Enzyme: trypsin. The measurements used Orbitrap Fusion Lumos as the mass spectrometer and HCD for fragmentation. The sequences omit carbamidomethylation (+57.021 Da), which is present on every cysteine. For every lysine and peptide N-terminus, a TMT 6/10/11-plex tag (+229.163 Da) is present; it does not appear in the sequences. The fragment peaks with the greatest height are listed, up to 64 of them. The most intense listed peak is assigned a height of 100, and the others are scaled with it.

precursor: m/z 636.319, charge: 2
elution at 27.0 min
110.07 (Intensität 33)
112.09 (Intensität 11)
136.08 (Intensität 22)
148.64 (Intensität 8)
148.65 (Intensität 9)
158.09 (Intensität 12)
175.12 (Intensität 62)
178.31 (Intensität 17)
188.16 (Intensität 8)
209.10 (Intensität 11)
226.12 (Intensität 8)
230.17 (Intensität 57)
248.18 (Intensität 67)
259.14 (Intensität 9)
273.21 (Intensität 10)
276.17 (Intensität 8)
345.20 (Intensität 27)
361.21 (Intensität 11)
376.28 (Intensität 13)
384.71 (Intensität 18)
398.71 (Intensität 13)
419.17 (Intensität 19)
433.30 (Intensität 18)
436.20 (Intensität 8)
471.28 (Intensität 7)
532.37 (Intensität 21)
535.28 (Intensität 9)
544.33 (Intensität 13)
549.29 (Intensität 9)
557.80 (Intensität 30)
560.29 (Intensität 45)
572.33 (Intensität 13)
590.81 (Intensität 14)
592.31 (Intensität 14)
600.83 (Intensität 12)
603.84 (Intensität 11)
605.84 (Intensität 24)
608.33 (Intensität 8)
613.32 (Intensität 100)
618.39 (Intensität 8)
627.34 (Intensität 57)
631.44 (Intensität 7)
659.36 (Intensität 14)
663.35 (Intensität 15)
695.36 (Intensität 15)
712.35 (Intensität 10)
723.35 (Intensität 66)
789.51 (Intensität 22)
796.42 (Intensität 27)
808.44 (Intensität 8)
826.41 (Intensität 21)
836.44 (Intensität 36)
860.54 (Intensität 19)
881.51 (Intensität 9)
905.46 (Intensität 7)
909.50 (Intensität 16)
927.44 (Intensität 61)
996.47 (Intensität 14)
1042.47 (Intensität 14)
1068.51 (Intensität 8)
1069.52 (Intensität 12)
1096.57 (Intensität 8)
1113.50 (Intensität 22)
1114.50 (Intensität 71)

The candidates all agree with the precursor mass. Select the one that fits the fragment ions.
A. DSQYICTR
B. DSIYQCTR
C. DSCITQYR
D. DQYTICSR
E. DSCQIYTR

Best fit: A
How many b and y ions match? 10 for A, 7 for B, 3 for C, 3 for D and 5 for E.

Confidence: 99%
Annotated peaks:
| m/z | ion |
|---|---|
| 112.09 | imm. R-NH3 |
| 136.08 | imm. Y |
| 158.09 | y1-NH3 |
| 175.12 | y1 |
| 230.17 | intact tag |
| 259.14 | y2-NH3 |
| 276.17 | y2 |
| 345.20 | b1 |
| 419.17 | y3-NH3 |
| 436.20 | y3 |
| 560.29 | b3 |
| 695.36 | a4 |
| 712.35 | y5 |
| 723.35 | b4 |
| 808.44 | a5 |
| 836.44 | b5 |
| 927.44 | y7 |
| 996.47 | b6 |